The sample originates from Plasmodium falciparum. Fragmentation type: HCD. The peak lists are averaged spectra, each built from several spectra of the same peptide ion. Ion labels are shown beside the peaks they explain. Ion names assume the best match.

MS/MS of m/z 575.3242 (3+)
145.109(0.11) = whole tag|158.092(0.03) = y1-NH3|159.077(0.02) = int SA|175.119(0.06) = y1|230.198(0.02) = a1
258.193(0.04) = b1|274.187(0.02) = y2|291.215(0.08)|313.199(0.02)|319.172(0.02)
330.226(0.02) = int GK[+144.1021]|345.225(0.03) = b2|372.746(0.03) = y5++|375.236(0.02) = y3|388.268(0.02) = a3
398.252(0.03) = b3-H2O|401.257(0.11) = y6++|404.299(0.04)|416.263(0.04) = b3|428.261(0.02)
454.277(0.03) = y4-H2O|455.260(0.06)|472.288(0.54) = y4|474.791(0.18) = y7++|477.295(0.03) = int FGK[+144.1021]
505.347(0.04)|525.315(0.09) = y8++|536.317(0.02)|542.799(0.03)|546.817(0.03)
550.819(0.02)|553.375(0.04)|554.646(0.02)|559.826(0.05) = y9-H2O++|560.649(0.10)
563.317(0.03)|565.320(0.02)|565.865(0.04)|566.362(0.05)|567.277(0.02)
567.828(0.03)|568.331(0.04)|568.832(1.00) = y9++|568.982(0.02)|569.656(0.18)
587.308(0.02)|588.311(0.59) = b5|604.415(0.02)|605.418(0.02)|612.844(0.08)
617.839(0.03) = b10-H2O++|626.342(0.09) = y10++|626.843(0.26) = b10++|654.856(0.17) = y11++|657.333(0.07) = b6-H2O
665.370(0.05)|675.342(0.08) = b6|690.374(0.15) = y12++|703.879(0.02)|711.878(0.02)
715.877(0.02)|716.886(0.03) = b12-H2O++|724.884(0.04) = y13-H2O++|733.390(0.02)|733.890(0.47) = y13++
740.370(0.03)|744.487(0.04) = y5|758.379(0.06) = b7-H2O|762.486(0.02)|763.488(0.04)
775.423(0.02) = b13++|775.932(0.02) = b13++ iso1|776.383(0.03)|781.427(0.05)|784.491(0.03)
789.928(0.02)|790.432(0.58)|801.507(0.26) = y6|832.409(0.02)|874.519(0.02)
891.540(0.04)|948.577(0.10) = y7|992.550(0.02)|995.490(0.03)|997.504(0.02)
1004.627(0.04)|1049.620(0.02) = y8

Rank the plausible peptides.
[+144.1021]-LSAGDSTFGK[+144.1021]PTVR (confident)

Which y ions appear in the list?
y1, y2, y3, y4, y5, y6, y7, y8, y9, y10, y11, y12 and y13.

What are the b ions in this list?
b1, b2, b3, b5, b6, b10 and b13.

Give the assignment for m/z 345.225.
m/z 345.225 = b2; the first 2 residues (LS), charge 1+.